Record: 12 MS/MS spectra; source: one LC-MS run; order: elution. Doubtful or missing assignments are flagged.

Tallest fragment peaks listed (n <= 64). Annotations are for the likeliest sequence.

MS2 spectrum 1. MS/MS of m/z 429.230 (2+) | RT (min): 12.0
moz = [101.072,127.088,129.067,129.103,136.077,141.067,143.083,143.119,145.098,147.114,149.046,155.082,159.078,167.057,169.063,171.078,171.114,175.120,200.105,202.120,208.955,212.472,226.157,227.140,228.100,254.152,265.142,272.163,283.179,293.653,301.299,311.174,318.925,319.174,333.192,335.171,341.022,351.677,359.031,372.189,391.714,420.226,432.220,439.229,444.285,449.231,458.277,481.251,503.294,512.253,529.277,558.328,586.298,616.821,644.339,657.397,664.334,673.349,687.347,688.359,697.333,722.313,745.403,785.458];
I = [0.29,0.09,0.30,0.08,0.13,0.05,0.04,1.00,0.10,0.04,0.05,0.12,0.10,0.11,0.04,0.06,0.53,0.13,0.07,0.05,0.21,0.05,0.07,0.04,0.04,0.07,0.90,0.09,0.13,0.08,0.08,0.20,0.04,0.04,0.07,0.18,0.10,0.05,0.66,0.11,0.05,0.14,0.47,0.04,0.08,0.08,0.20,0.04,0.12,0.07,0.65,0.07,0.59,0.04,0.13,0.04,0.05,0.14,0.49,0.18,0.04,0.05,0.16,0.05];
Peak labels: y1 +R at 175.120, y3 +GS at 319.174, y4 +P[+15.9949] at 432.220, y5 +P at 529.277, y5^2 at 265.142, y6 +G at 586.298, y6^2 at 293.653, y7 +T at 687.347, b2 +GL at 171.114, b3 +T at 272.163, y5-17 at 512.253, y7-18^2 at 335.171, y8-18^2 at 391.714, b3-18 at 254.152, b4-18 at 311.174, a2 at 143.119, p-18^2 at 420.226, int. GP-28 at 127.088, int. TG-18 at 141.067, int. P[+15.9949]G-28 at 143.083, int. GP at 155.082, int. TG at 159.078, int. P[+15.9949]G at 171.078
Possible identities:
1. GLTGPP[+15.9949]GSR | favoured

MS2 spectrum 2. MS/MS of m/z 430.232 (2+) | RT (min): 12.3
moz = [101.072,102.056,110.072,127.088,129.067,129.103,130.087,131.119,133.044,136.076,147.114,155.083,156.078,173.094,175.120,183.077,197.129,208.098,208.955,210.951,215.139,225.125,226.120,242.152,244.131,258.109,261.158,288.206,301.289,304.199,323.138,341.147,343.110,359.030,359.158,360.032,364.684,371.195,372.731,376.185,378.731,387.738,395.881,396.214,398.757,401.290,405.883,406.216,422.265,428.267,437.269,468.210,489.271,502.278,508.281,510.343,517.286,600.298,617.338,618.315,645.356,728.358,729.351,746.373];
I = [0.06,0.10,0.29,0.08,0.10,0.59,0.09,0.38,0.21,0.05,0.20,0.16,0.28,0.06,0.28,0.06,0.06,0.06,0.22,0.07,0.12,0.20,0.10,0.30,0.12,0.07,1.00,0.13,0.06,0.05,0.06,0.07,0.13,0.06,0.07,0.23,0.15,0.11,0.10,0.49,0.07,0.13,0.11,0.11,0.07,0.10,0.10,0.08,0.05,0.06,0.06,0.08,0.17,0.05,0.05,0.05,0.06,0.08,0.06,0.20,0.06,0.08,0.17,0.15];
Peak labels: y1 +K at 147.114, y2 +N at 261.158, y3 +N[+0.9840] at 376.185, y4 +I at 489.271, y5 +E at 618.315, y6 +Q at 746.373, b2 +IQ at 242.152, b3 +E at 371.195, y1-18 at 129.103, y1-17 at 130.087, y2-17 at 244.131, y3-17 at 359.158, y5-18 at 600.298, y6-18 at 728.358, y6-17 at 729.351, y6-18^2 at 364.684, b2-17 at 225.125, imm. Q at 101.072, imm. E at 102.056
Possible identities:
1. IQEIN[+0.9840]NK | probable
Chemical formula: C36H62N10O14 | Matched intensity: 47% | Bonds covered: 6 of 6 | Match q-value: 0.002 | From protein: Laminin subunit alpha-4 (LAMA4, Q16363) | Protein positions: 395-401

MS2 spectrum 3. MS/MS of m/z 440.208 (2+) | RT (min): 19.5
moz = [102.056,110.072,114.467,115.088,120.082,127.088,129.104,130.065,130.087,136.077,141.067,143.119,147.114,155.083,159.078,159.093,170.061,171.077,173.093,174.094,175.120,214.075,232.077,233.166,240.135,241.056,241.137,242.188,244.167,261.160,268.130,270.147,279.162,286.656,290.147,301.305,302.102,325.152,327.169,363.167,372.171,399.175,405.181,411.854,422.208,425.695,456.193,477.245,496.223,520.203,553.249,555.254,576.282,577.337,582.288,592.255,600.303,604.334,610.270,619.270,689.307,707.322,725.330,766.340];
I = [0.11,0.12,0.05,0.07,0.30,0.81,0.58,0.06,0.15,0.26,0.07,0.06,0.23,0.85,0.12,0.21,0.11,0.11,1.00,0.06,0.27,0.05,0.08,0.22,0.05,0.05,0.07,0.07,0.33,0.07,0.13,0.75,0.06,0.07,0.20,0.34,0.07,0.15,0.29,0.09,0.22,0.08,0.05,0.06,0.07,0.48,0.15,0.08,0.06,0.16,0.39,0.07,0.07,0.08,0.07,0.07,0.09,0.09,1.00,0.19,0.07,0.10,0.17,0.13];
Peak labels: y2 +PG at 173.093, y3 +P at 270.147, y4 +G at 327.169, y6 +PM at 555.254, y8 +P[+15.9949]G at 725.330, b2 +GP at 155.083, b3 +P[+15.9949] at 268.130, b4 +G at 325.152, b5 +P at 422.208, b6 +M at 553.249, b7 +G at 610.270, b8 +P at 707.322, b7-18 at 592.255, b8-18 at 689.307, a2 at 127.088, a3 at 240.135, int. P[+15.9949]G at 171.077, int. P[+15.9949]GPM at 399.175, int. P[+15.9949]GPMG at 456.193, int. PP[+15.9949]GPM at 496.223, y2+i at 174.094
Possible identities:
1. GPP[+15.9949]GPMGPPG | outside chance

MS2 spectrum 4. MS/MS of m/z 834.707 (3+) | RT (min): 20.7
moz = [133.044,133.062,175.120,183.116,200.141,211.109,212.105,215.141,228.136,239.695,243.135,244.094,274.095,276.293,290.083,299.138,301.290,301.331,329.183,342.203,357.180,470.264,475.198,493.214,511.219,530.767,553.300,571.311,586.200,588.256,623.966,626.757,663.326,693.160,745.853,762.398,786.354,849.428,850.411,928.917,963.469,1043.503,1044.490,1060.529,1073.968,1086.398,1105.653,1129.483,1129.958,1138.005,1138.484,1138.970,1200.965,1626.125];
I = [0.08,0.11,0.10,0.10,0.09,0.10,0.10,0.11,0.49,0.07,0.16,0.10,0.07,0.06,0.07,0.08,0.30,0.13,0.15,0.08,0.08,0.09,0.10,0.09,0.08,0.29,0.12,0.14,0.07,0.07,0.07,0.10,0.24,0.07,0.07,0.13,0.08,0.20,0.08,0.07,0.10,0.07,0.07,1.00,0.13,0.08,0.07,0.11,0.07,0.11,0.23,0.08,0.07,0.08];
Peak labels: y1 +R at 175.120, y5 at 663.326, y6 +V at 762.398, y7 +S at 849.428, y8 +N at 963.469, y9 +P at 1060.529, y9^2 at 530.767, y19^2 at 1138.005, b2 +IN at 228.136, b3 +E at 357.180, y9-17 at 1043.503, y19-17^2 at 1129.483, b2-17 at 211.109, a2 at 200.141, a3 at 329.183, int. PN at 212.105, int. NE at 244.094, int. EC[+57.0215] at 290.083, int. PNS at 299.138, imm. C(cam) at 133.044
Possible identities:
1. INEC[+57.0215]ETGQHNC[+57.0215]VPNSVC[+57.0215]INTR | probable
Chemical formula: C98H160N34O37S3 | Matched intensity: 53% | Bonds covered: 8 of 20 | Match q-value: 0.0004 | From protein: Cartilage oligomeric matrix protein (COMP, P49747) | Protein positions: 181-201

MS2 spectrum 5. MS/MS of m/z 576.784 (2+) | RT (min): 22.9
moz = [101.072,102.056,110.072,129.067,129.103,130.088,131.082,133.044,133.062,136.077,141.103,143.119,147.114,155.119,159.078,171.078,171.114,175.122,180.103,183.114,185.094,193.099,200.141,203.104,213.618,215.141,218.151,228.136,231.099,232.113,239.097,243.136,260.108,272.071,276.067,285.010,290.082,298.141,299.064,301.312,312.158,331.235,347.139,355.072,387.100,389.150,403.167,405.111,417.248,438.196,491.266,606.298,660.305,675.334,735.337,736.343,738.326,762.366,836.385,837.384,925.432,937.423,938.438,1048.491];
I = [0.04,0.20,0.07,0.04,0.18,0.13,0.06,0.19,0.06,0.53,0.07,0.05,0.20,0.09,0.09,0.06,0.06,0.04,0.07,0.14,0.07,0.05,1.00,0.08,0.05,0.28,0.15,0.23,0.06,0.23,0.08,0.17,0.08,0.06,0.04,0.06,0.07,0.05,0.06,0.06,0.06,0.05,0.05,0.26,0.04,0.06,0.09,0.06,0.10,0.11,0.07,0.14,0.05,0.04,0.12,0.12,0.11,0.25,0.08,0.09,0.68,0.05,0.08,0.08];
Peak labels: y1 +K at 147.114, y2 +A at 218.151, y4 +QA at 417.248, y6 +Q[+0.9840]E at 675.334, y7 +S at 762.366, y8 +Y at 925.432, b3 +GGL at 228.136, y1-18 at 129.103, y1-17 at 130.088, a3 at 200.141, int. GL-28 at 143.119, int. GL at 171.114, imm. Q at 101.072, imm. E at 102.056, imm. Y at 136.077
Possible identities:
1. GGLYSQ[+0.9840]EQAAK | probable
2. GGLYSQEQ[+0.9840]AAK | outside chance
The site of the modification is ambiguous.
Chemical formula: C49H77N13O19 | Matched intensity: 47% | Bonds covered: 6 of 10 | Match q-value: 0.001 | From protein: Guanine nucleotide-binding protein-like 3-like protein (GNL3L, Q9NVN8) | Protein positions: 376-386

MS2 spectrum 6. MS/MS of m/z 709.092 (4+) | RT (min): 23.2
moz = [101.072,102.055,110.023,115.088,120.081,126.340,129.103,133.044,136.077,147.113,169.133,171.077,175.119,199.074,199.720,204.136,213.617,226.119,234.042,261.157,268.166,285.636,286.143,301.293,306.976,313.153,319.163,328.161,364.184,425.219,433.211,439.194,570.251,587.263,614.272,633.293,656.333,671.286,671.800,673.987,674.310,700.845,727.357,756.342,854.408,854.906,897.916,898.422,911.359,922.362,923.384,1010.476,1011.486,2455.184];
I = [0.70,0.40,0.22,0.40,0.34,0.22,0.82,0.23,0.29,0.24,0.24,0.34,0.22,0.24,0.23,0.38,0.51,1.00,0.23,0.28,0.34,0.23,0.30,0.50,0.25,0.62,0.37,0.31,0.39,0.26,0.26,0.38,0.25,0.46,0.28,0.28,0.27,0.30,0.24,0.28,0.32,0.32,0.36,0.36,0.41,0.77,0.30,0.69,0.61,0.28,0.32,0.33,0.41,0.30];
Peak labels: y1 +K at 147.113, y2 +G at 204.136, y3 +N[+0.9840] at 319.163, y8 at 911.359, y12^2 at 671.286, y14^2 +AV at 756.342, y16^2 +PV at 854.408, y17^2 +S at 897.916, y19^2 +PQ at 1010.476, y19^3 at 673.987, b3 +QAQ at 328.161, b5 +QM at 587.263, y1-18 at 129.103, b4-17 at 439.194, a1 at 101.072, int. PVA at 268.166, int. PQS at 313.153, imm. C(cam) at 133.044, imm. Y at 136.077, y16^2+i at 854.906
Possible identities:
1. QAQQMVQPQSPVAVSQSKPGC[+57.0215]YDN[+0.9840]GK | probable
Chemical formula: C118H189N35O42S2 | Matched intensity: 43% | Bonds covered: 11 of 25 | From protein: Fibronectin (FN1, P02751) | Protein positions: 32-57

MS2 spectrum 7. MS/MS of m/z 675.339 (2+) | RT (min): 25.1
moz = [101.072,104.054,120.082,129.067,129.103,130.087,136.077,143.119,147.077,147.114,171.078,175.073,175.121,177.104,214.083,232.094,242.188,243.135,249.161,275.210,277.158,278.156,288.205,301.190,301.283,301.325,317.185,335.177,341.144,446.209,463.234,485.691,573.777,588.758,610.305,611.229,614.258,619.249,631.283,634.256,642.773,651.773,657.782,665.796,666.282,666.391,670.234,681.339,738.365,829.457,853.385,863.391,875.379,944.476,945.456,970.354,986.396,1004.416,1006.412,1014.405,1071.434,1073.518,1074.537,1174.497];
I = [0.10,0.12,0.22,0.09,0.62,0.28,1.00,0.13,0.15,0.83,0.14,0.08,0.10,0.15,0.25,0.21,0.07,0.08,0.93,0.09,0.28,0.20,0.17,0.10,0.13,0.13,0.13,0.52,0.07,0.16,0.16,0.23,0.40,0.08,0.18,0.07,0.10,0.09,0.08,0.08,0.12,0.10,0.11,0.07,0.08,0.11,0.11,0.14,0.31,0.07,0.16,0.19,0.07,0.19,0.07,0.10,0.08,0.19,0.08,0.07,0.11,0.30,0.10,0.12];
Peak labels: y1 +K at 147.114, y2 +K at 275.210, y5 +YDL at 666.391, y6 +Y at 829.457, y7 +N[+0.9840] at 944.476, y8 +E at 1073.518, b2 +YL at 277.158, y1-18 at 129.103, y1-17 at 130.087, b5-18 at 666.282, a2 at 249.161, imm. Y at 136.077
Possible identities:
1. YLEN[+0.9840]YYDLKK | secure
Chemical formula: C64H92N12O20 | Matched intensity: 40% | Bonds covered: 6 of 9 | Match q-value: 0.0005 | From protein: Stromelysin-1 (MMP3, P08254) | Protein positions: 37-46

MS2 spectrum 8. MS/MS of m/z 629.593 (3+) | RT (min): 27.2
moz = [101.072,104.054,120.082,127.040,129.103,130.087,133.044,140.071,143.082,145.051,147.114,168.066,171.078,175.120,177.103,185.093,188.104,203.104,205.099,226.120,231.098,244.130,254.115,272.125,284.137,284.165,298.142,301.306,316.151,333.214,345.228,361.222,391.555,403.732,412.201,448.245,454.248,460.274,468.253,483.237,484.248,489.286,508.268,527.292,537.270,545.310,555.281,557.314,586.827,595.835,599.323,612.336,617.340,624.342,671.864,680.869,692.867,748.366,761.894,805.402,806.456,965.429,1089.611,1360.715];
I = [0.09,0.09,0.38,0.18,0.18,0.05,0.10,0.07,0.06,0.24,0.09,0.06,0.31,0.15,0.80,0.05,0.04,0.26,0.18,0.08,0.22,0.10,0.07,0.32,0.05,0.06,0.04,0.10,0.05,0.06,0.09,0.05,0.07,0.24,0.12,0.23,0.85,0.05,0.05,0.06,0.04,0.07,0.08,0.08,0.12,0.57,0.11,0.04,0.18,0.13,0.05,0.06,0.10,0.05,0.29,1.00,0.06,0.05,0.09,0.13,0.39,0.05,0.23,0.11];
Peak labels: y1 +R at 175.120, y3 +SV at 361.222, y4 +Q at 489.286, y5 +Q at 617.340, y7 +GM at 805.402, y8 +C[+57.0215] at 965.429, b3 +N[+0.9840]TV at 316.151, y5-18 at 599.323, b3-18 at 298.142, imm. Q at 101.072, imm. M at 104.054, imm. C(cam) at 133.044
Possible identities:
1. N[+0.9840]TVMEC[+57.0215]DAC[+57.0215]GMQQSVR | probable
Chemical formula: C71H119N23O29S4 | Matched intensity: 9% | Bonds covered: 7 of 15 | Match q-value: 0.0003 | From protein: Cartilage oligomeric matrix protein (COMP, P49747) | Protein positions: 64-79

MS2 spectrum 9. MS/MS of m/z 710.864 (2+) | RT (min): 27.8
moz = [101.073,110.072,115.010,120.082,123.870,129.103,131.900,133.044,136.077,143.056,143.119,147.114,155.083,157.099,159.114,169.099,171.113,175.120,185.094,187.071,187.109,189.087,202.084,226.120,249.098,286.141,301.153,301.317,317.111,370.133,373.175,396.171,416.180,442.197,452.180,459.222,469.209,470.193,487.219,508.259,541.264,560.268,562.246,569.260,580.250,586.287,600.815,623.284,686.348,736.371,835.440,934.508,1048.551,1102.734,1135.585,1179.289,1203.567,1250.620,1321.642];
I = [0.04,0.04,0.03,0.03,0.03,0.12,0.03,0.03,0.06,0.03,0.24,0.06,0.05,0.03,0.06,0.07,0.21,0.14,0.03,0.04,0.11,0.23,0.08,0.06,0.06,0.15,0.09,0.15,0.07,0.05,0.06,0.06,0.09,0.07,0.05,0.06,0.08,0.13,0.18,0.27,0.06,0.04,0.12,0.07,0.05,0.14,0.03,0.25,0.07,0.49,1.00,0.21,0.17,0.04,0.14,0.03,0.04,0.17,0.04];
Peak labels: y1 +R at 175.120, y4 +TTM at 508.259, y5 +D at 623.284, y6 +L at 736.371, y7 +V at 835.440, y8 +V at 934.508, y9 +N at 1048.551, y10 +S at 1135.585, y11 +D at 1250.620, y12 +A at 1321.642, b2 +VA at 171.113, b3 +D at 286.141, b4 +S at 373.175, b5 +N at 487.219, b6 +V at 586.287, b5-18 at 469.209, b5-17 at 470.193, b6-17 at 569.260, a2 at 143.119, a5 at 459.222, int. AD at 187.071, int. SN at 202.084, int. SNV at 301.153, int. DSN at 317.111, int. DSNV at 416.180
Possible identities:
1. VADSNVVLDTTMR | secure
Chemical formula: C58H101N17O22S | Matched intensity: 69% | Bonds covered: 10 of 12 | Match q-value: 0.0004 | From protein: Cartilage oligomeric matrix protein (COMP, P49747) | Protein positions: 706-718

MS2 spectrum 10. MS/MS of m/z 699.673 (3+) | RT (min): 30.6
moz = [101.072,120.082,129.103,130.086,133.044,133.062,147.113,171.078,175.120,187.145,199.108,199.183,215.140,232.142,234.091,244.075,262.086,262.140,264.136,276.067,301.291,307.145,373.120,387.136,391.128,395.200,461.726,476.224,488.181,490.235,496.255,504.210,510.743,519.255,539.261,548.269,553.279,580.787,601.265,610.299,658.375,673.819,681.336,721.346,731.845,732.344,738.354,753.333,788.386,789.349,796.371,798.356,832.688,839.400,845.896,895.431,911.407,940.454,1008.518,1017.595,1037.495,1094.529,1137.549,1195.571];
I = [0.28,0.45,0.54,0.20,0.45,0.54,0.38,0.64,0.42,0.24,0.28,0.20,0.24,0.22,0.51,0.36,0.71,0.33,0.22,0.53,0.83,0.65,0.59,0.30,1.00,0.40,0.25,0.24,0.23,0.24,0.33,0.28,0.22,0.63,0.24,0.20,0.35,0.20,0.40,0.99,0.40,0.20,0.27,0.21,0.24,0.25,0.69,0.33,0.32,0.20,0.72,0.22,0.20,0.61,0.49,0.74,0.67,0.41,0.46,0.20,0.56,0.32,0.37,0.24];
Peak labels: y1 +R at 175.120, y2 +G at 232.142, y3 +Y at 395.200, y4 +T at 496.255, y5 +N at 610.299, y6 +Q at 738.354, y7 +T at 839.400, y8 +T at 940.454, y9 +P at 1037.495, y9^2 at 519.255, y10 +G at 1094.529, y11 +T at 1195.571, b3 +C[+39.9949]KD at 387.136, b4 +T at 488.181, b5 +L at 601.265, b7 +ST at 789.349, y8-18^2 at 461.726, y9-17^2 at 510.743, y10-17^2 at 539.261, imm. Q at 101.072
Possible identities:
1. C[+39.9949]KDTLSTITGPTTQNTYGR | favoured

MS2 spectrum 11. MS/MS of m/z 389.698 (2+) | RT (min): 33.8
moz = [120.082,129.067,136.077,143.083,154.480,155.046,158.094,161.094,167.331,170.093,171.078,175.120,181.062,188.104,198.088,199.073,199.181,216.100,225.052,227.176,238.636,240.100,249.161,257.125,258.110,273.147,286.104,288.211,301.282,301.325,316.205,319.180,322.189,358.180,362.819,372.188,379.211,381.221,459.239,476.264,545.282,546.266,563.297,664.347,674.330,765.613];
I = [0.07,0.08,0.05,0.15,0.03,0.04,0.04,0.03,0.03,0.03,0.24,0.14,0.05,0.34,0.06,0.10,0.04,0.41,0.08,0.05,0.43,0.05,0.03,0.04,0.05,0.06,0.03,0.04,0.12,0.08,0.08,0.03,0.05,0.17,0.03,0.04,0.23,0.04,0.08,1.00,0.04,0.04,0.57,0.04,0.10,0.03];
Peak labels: y1 +R at 175.120, y2 +F at 322.189, y3 +G at 379.211, y4 +P at 476.264, y4^2 at 238.636, y5 +S at 563.297, y6 +T at 664.347, b2 +NT at 216.100, y1-17 at 158.094, y4-17 at 459.239, y5-18 at 545.282, y5-17 at 546.266, y5-18^2 at 273.147, b2-18 at 198.088, b2-17 at 199.073, b3-17 at 286.104, a2 at 188.104, imm. F at 120.082
Possible identities:
1. NTSPGFR | secure
Chemical formula: C33H51N11O11 | Matched intensity: 67% | Bonds covered: 6 of 6 | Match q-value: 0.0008 | From protein: Cartilage oligomeric matrix protein (COMP, P49747) | Protein positions: 144-150

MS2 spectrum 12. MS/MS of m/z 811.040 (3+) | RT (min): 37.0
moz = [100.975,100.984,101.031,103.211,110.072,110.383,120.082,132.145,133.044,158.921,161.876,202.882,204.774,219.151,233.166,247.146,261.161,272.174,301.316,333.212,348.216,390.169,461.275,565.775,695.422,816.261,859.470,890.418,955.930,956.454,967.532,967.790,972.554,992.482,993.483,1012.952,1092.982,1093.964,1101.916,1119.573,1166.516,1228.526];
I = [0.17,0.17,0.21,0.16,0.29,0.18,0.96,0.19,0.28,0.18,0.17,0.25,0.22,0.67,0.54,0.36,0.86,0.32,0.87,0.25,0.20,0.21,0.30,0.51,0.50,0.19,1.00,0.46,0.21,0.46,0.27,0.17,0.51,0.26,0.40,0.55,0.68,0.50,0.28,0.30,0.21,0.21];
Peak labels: y2 +PR at 272.174, y6 at 695.422, y6^2 at 348.216, y9 +SAN at 967.532, y16^2 at 890.418, y17^2 +M at 955.930, y18^2 +N at 1012.952, y19^2 +C[+57.0215] at 1092.982, y20^2 +F at 1166.516, b2 +VF at 247.146, a2 at 219.151, imm. F at 120.082, imm. C(cam) at 133.044
Possible identities:
1. VFC[+57.0215]NMETGETC[+57.0215]ISANPLNVPR plus a sodium ion in place of a proton (+21.982 Da), site not determined | uncertain

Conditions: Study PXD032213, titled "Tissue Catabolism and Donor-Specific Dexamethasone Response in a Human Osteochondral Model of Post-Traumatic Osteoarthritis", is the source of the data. Organism: Homo sapiens. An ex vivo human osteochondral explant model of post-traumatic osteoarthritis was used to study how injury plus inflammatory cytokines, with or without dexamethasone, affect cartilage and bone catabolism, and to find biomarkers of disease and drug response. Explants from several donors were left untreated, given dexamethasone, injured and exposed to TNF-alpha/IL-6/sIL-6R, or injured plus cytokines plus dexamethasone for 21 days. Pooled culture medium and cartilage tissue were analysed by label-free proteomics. Pooled culture medium (50 µL) and cartilage tissue digested with trypsin; nanoLC (EASY-nLC 1000, PepMap C18 25 cm) coupled to Q Exactive HF-X, DDA, label-free top-3 peptide quantification in Proteome Discoverer. Conditions of this sample: material: explant culture medium; clinical group: normal (Collins grade 0-1); treatment: mechanical injury + TNF-alpha/IL-6/sIL-6R; dose: 60% strain impact; 25 ng/mL TNF-alpha + 50 ng/mL IL-6 + 250 ng/mL sIL-6R; time: pooled medium days 3-21; medium: low-glucose phenol red-free DMEM. Enzyme: trypsin. For these measurements the instrument was Q Exactive HF-X and fragmentation was done by HCD.